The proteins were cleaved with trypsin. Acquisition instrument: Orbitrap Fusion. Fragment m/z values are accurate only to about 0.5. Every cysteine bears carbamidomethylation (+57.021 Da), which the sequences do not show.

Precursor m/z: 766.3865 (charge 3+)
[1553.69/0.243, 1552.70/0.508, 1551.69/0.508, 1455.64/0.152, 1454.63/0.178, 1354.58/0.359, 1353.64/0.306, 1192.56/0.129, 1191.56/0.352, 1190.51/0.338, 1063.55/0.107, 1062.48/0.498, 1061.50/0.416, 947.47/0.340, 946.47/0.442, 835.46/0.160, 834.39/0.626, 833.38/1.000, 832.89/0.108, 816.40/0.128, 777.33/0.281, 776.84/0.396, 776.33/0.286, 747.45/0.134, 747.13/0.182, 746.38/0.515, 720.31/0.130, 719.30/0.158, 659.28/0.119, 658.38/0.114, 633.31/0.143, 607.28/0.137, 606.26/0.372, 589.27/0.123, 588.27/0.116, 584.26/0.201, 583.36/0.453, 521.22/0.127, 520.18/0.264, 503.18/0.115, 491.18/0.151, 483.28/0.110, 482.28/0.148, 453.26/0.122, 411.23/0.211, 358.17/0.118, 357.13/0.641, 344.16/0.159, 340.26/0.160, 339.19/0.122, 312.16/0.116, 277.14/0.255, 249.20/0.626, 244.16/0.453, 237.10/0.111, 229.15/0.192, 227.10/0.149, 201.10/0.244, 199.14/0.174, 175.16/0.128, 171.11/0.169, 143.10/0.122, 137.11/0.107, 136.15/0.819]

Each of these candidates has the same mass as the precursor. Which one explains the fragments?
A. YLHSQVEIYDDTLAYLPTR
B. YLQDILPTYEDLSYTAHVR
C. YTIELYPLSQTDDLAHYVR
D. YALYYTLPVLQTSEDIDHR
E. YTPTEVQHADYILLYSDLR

B = YLQDILPTYEDLSYTAHVR.

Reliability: secure
Fragment assignments:
175.16 → y1
411.23 → y3
482.28 → y4
583.36 → y5
833.38 → y7
946.47 → y8
1061.50 → y9
1190.51 → y10
1353.64 → y11
1454.63 → y12
832.89 → y14^2
277.14 → b2
520.18 → b4
633.31 → b5
1062.48 → b18^2
816.40 → y7-NH3
503.18 → b4-NH3
249.20 → a2
719.30 → y12-NH3^2 or y12-H2O^2
746.38 → y6 or b6
776.33 → y13^2 or b13^2
1551.69 → y13 or b13
136.15 → imm Y
584.26 → y5 isotope
834.39 → y7 isotope
947.47 → y8 isotope
1455.64 → y12 isotope